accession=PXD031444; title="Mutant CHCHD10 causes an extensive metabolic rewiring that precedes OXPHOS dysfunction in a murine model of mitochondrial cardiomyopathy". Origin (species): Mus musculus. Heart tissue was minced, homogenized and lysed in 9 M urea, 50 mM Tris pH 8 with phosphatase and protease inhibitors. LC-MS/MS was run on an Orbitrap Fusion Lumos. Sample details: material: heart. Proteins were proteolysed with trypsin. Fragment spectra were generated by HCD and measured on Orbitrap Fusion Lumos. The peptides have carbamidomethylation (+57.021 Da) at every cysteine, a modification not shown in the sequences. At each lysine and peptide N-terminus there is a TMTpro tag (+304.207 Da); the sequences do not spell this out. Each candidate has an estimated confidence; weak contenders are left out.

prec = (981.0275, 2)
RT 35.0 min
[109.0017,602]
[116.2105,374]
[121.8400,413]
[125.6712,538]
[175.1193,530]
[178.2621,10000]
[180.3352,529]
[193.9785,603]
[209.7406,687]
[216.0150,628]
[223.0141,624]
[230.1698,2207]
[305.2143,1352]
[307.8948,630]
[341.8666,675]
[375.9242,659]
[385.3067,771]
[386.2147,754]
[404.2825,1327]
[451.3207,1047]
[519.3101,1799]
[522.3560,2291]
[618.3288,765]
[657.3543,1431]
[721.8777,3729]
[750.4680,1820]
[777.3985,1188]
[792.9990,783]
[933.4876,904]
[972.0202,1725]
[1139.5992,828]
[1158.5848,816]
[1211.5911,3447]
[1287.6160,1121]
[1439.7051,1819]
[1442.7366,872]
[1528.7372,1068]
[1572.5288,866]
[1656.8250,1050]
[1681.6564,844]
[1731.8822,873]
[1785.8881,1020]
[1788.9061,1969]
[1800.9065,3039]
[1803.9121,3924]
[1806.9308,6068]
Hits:
- VDEERYDVEAK - very strong, 99%
Calculated mass: 1960.0399 Da
Mass error: +0.3 ppm
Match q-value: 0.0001
Protein match: Troponin I, cardiac muscle (Tnni3, P48787)
Location: 108-118
Taxon: Mus musculus
Observed mass: 1960.040 Da
Order not shown by the fragments: Y6-D7, V8-E9
Peak assignments:
[109.0017,602] <none>
[116.2105,374] <none>
[121.8400,413] <none>
[125.6712,538] <none>
[175.1193,530] <none>
[178.2621,10000] <none>
[180.3352,529] <none>
[193.9785,603] <none>
[209.7406,687] <none>
[216.0150,628] <none>
[223.0141,624] <none>
[230.1698,2207] <none>
[305.2143,1352] <cleaved tag>
[307.8948,630] <none>
[341.8666,675] <none>
[375.9242,659] <none>
[385.3067,771] <none>
[386.2147,754] <none>
[404.2825,1327] <b1>
[451.3207,1047] <y1>
[519.3101,1799] <b2>
[522.3560,2291] <y2>
[618.3288,765] <none>
[657.3543,1431] <y8++>
[721.8777,3729] <y9++>
[750.4680,1820] <y4>
[777.3985,1188] <b4>
[792.9990,783] <none>
[933.4876,904] <b5>
[972.0202,1725] <p-H2O++>
[1139.5992,828] <none>
[1158.5848,816] <none>
[1211.5911,3447] <b7>
[1287.6160,1121] <none>
[1439.7051,1819] <b9>
[1442.7366,872] <y9>
[1528.7372,1068] <none>
[1572.5288,866] <none>
[1656.8250,1050] <none>
[1681.6564,844] <none>
[1731.8822,873] <none>
[1785.8881,1020] <none>
[1788.9061,1969] <none>
[1800.9065,3039] <none>
[1803.9121,3924] <none>
[1806.9308,6068] <none>